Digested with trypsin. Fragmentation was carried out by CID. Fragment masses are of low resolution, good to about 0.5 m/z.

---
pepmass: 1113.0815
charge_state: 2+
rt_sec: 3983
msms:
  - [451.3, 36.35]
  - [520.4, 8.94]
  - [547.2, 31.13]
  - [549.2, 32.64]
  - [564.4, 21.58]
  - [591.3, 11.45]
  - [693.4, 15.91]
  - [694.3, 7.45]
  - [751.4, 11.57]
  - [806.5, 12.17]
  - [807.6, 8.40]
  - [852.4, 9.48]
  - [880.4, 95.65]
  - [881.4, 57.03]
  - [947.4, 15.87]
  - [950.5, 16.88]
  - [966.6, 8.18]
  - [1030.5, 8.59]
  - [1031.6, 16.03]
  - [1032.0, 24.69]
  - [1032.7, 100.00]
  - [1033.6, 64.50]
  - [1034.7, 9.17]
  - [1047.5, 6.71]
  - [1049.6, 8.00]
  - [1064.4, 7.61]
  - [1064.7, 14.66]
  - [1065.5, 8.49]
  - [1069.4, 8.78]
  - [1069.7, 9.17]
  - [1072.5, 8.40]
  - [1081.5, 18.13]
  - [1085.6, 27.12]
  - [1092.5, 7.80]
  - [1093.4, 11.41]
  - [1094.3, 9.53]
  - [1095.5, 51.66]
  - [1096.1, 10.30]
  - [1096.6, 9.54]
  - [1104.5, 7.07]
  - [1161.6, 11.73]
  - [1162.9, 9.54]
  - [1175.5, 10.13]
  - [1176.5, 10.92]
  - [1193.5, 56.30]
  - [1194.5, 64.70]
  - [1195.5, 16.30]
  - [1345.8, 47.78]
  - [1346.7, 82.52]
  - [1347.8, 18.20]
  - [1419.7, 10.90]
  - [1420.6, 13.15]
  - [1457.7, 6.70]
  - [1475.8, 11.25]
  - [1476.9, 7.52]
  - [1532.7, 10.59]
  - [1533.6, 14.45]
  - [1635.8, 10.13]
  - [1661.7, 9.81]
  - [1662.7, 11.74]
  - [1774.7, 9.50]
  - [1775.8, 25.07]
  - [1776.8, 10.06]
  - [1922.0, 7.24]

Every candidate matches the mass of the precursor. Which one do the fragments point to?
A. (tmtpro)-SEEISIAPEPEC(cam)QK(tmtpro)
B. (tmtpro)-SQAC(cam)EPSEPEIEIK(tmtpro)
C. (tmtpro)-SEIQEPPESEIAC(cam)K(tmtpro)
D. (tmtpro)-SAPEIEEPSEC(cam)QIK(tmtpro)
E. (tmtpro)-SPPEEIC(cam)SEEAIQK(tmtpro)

B
Matches (b and y ions) = 4 for A, 17 for B, 3 for C, 6 for D and 3 for E.

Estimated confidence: confident, 99%
Interpreted peaks: y1 at 451.3 | b2 at 520.4 | y2 at 564.4 | b3 at 591.3 | y3 at 693.4 | y3+i at 694.3 | b4 at 751.4 | y4 at 806.5 | a5 at 852.4 | b5 at 880.4 | b5+i at 881.4 | y6 at 1032.7 | y6+i at 1033.6 | b7-NH3 at 1047.5 | b7 at 1064.4 | y7 at 1161.6 | b8-H2O at 1175.5 | b8-NH3 at 1176.5 | b8 at 1193.5 | y9 at 1345.8 | b10 at 1419.7 | y10-NH3 at 1457.7 | b11 at 1532.7 | b12 at 1661.7 | b12+i at 1662.7 | b13 at 1774.7